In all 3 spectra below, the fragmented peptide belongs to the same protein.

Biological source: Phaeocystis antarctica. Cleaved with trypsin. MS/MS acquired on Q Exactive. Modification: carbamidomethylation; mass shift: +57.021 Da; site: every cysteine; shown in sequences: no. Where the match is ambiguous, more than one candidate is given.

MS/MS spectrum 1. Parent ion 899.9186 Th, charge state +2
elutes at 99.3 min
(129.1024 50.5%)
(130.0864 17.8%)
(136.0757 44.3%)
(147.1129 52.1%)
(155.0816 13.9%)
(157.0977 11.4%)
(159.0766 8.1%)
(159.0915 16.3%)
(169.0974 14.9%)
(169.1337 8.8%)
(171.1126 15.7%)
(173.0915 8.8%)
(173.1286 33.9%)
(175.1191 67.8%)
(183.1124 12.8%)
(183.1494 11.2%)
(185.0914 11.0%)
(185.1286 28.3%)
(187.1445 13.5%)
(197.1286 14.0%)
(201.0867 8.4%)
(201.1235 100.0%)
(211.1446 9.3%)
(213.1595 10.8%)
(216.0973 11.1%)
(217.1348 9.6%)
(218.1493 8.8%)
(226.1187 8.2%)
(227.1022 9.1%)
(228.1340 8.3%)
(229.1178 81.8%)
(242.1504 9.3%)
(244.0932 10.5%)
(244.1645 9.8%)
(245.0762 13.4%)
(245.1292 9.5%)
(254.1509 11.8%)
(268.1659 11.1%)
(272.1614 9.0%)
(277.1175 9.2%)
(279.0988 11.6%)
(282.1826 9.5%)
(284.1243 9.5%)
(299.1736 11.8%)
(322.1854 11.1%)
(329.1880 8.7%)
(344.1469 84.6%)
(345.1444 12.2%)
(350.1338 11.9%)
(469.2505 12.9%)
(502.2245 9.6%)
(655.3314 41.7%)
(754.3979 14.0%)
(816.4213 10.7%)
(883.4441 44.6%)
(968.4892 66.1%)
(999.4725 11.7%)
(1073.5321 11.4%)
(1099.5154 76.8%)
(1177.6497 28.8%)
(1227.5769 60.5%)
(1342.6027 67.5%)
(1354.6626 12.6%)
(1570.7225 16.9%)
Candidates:
1. VEDLDGATDEVWFFR (0.99)
Annotated peaks: 155.0816: internal AT-H2O; 159.0915: W immonium; 173.0915: internal AT; 175.1191: y1; 201.1235: a2; 229.1178: b2; 244.0932: internal DGA; 245.0762: internal ED; 322.1854: y2; 344.1469: b3; 469.2505: y3; 655.3314: y4; 754.3979: y5; 883.4441: y6; 1099.5154: y8; 1227.5769: y10; 1342.6027: y11; 1570.7225: y13

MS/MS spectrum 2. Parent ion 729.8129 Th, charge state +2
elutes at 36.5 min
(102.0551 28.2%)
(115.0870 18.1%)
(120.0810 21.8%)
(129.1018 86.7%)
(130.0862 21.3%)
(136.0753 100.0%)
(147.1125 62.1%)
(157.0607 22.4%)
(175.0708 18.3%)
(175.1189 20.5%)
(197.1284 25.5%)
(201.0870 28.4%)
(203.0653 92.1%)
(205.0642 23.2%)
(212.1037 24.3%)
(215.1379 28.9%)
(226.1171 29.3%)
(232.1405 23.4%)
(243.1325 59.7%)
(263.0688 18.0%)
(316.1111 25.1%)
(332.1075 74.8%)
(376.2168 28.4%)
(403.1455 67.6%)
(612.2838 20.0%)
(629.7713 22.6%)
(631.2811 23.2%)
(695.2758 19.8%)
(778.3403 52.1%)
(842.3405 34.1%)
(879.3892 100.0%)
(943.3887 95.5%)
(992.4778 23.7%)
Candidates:
1. SDEALTFDNSM[Oxidation]GR (0.99)
Annotated peaks: 102.0551: E immonium; 120.0810: F immonium; 175.0708: a2; 175.1189: y1; 197.1284: internal LT-H2O; 201.0870: internal EA; 203.0653: b2; 205.0642: internal M[Oxidation]G; 215.1379: internal LT; 232.1405: y2; 316.1111: internal DEA; 332.1075: b3; 403.1455: b4; 631.2811: y6-CH4SO; 695.2758: y6; 778.3403: y7-CH4SO; 842.3405: y7; 879.3892: y8-CH4SO; 943.3887: y8; 992.4778: y9-CH4SO

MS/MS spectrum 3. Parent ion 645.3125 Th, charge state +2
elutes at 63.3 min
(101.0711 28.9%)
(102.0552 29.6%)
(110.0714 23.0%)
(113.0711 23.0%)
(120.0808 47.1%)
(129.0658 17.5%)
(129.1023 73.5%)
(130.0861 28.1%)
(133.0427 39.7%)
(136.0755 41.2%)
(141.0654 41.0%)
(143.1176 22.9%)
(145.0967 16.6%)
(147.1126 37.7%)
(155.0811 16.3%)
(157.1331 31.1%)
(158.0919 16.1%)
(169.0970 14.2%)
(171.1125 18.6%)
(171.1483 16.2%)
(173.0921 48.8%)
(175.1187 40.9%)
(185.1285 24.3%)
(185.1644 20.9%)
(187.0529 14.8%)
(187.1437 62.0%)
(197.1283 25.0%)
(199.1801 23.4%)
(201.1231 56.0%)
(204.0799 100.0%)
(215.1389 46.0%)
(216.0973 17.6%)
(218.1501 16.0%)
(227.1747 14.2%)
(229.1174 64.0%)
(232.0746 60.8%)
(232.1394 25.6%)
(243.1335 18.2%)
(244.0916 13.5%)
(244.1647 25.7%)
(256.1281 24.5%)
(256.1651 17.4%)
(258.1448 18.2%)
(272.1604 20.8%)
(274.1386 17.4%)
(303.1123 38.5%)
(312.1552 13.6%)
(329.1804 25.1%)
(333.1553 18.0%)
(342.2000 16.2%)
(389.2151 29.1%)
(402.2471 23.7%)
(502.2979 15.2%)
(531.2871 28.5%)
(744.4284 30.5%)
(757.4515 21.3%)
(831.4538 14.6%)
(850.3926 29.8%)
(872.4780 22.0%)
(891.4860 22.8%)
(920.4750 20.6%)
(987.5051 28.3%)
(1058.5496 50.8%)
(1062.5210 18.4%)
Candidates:
1. CAADDIIEAVGR (0.99)
Annotated peaks: 102.0552: E immonium; 133.0427: a1; 158.0919: y1-NH3; 175.1187: y1; 204.0799: a2; 232.0746: b2; 232.1394: y2; 303.1123: b3; 342.2000: internal DII; 402.2471: y4; 531.2871: y5; 757.4515: y7; 872.4780: y8; 987.5051: y9; 1058.5496: y10

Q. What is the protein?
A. Leishmanolysin (PANT1444_LOCUS14416, A0A7S0HTZ4).

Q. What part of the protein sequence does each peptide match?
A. CAADDIIEAVGR (121-132), SDEALTFDNSMGR (155-167), VEDLDGATDEVWFFR (300-314).

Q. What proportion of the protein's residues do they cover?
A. A total of 40 of 843 residues (5%).